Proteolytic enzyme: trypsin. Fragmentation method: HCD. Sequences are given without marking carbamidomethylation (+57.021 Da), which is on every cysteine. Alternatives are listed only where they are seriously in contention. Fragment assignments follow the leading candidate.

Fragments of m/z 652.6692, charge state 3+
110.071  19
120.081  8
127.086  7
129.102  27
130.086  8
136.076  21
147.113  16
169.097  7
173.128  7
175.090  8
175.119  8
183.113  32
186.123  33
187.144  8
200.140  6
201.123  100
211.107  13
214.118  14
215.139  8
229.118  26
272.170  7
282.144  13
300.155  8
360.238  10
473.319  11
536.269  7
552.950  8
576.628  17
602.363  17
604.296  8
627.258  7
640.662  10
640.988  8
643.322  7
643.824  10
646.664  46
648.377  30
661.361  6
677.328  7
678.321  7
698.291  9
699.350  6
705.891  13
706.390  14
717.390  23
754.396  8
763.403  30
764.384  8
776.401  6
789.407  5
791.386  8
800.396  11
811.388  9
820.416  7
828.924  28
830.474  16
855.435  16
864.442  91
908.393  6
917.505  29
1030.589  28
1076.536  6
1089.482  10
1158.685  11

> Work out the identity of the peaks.
m/z 201.12: a2
m/z 864.44: y15++
m/z 646.66: precursor-H2O+++
m/z 648.38: y11++
m/z 763.40: y13++
m/z 917.51: y8
m/z 1030.59: y9
m/z 828.92: y14++
m/z 129.10: y1-H2O
m/z 229.12: b2
m/z 717.39: y6
m/z 110.07: immonium H
m/z 602.36: y5
m/z 576.63: y15+++
m/z 830.47: y7
m/z 855.44: y15-H2O++
m/z 147.11: y1
m/z 706.39: y12++ isotope
m/z 705.89: y12++
m/z 211.11: b2-H2O
m/z 282.14: b3-H2O
m/z 1158.69: y10
m/z 473.32: y4
m/z 360.24: y3
m/z 300.16: b3
m/z 130.09: y1-NH3
m/z 552.95: y14+++
m/z 754.40: y13-H2O++
m/z 820.42: y14-NH3++
m/z 908.39: b8-H2O

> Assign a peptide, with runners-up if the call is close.
EVAMDDHKLSLDELGRK (prob. 99%)